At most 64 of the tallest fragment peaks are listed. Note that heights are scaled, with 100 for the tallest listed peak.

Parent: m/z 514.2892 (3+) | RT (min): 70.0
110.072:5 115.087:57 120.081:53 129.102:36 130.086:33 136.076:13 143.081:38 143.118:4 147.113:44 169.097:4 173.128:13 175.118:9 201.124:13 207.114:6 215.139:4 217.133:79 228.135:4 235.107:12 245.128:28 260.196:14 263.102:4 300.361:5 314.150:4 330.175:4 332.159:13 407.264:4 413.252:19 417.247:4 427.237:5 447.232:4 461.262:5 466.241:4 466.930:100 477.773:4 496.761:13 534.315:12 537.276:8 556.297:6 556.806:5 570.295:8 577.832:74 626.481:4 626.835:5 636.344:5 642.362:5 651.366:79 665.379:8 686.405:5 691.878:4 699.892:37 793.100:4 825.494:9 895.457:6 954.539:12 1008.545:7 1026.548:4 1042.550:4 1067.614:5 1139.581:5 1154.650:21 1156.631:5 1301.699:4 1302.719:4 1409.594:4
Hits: {"AAPFSLEYRVFLK": "99%"}
Mods: none
Molecular formula: C75H113N17O18
Precursor mass error: +0.5 ppm
Share of listed intensity explained: 83%
Protein match: Inorganic pyrophosphatase (PPA1, Q15181)
Position in protein: 10-22
Protein's organism: Homo sapiens
Measured neutral mass: 1539.846 Da
Order not shown by the fragments: Y8-V10
Ion assignments: [(115.087, "a2"), (120.081, "imm F"), (129.102, "y1-H2O"), (130.086, "y1-NH3"), (136.076, "imm Y"), (143.081, "b2"), (147.113, "y1"), (169.097, "int. AP"), (173.128, "int. SL-CO"), (201.124, "int. SL"), (207.114, "int. FS-CO"), (217.133, "int. PF-CO"), (235.107, "int. FS"), (245.128, "int. PF"), (260.196, "y2"), (314.150, "int. PFS-H2O"), (332.159, "int. PFS"), (407.264, "y3"), (413.252, "y6++"), (466.930, "y11+++"), (477.773, "y7++"), (534.315, "y8++"), (577.832, "y9++"), (642.362, "y10-H2O++"), (651.366, "y10++"), (699.892, "y11++"), (825.494, "y6"), (954.539, "y7"), (1067.614, "y8"), (1154.650, "y9")]

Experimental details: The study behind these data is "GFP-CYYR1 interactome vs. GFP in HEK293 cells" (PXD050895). The material is from Homo sapiens. Sample details: strain: HEK293; material: cell lysate; extract: GFP-Trap affinity pull-down. The proteins were cleaved with trypsin. Mass spectrometer Q Exactive HF-X, fragmentation HCD.